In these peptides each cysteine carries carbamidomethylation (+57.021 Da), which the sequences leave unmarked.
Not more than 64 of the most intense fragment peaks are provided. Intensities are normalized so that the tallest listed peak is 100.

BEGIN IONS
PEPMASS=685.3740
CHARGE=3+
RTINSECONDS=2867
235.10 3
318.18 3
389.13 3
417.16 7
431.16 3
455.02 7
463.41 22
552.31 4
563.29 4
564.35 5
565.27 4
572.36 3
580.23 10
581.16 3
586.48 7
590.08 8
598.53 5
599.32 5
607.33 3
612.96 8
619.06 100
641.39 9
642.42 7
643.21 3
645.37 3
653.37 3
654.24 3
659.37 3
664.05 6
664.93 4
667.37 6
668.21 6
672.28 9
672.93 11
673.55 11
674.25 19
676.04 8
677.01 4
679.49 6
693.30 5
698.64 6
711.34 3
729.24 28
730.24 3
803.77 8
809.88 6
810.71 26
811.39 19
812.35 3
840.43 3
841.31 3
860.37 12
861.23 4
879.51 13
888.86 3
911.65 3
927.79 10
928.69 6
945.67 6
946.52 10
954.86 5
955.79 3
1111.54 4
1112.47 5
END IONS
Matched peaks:
| m/z | ion |
|---|---|
| 318.18 | y3+ +GNK |
| 431.16 | y4+ +I |
| 641.39 | y6+ +PL |
| 463.41 | y8++ +QR |
| 563.29 | y10++ +AE |
| 672.28 | y12++ +FA |
| 729.24 | y13++ +I |
| 810.71 | y14++ +Y |
| 927.79 | y16++ +PH |
| 619.06 | y16+++ |
| 711.34 | b6+ |
| 417.16 | b4-H2O+ |
| 580.23 | b5-H2O+ |
| 693.30 | b6-H2O+ |
| 840.43 | b7-H2O+ |
| 803.77 | b14-H2O++ or b14-NH3++ |
| 860.37 | b15-H2O++ or b15-NH3++ |
| 581.16 | b5-H2O+ iso1 |
Assignment: EAPHYIFAAEQRPLIGNK
How sure: 99%
Modifications: none
Mass error: +12.5 ppm
Matched intensity: 50%
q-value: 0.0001
Observed mass: 2053.100 Da

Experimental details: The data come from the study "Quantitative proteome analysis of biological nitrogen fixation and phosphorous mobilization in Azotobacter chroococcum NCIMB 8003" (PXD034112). Recorded for this sample: organism: Azotobacter chroococcum; strain: NCIMB 8003; material: cells. Digestion protease: trypsin. Acquisition: CID on Orbitrap Fusion. The fragment scans are low resolution (about ±0.5 m/z).